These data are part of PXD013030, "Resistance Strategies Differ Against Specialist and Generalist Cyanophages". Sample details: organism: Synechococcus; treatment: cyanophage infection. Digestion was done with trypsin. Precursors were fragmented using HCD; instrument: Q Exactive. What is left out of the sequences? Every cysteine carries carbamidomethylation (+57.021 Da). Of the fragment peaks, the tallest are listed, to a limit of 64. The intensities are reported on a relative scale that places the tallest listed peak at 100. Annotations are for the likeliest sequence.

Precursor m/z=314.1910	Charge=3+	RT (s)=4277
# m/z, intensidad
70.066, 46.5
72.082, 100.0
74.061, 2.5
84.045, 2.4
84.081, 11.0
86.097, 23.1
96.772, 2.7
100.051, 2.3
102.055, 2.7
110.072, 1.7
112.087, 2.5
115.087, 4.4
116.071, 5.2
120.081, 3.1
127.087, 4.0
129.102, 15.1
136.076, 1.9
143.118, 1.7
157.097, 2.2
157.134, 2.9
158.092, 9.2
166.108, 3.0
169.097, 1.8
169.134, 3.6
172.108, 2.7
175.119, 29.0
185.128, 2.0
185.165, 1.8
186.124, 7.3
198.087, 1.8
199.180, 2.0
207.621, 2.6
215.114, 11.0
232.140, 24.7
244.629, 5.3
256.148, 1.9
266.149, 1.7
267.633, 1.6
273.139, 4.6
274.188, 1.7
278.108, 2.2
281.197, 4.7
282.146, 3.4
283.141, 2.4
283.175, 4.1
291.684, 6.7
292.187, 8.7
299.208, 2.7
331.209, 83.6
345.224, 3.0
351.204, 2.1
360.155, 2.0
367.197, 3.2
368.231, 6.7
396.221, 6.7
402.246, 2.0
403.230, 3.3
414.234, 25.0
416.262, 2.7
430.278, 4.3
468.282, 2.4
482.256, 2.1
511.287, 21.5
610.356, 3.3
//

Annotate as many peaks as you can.
175.119  y1 +R
232.140  y2 +G
331.209  y3 +V
166.108  y3²⁺
430.278  y4 +V
186.124  b2 +GK
299.208  b3 +L
414.234  b4 +D
207.621  b4²⁺
511.287  b5 +P
256.148  b5²⁺
610.356  b6 +V
158.092  y1-NH3
215.114  y2-NH3
169.097  b2-NH3
281.197  b3-H2O
396.221  b4-H2O
129.102  internal VG-CO
157.097  internal VG
70.066  imm P
72.082  imm V
84.081  imm K-NH3
86.097  imm L/I
112.087  imm R-NH3

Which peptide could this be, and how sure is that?
GKLDPVVGR
Match confidence: 0.99

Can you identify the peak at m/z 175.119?
The ion y1 accounts for m/z 175.119: the last residue (R), charge 1+.

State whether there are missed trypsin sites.
n = 1; after K2.

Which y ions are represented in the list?
y1, y2, y3 and y4.

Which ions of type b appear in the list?
b2, b3, b4, b5 and b6.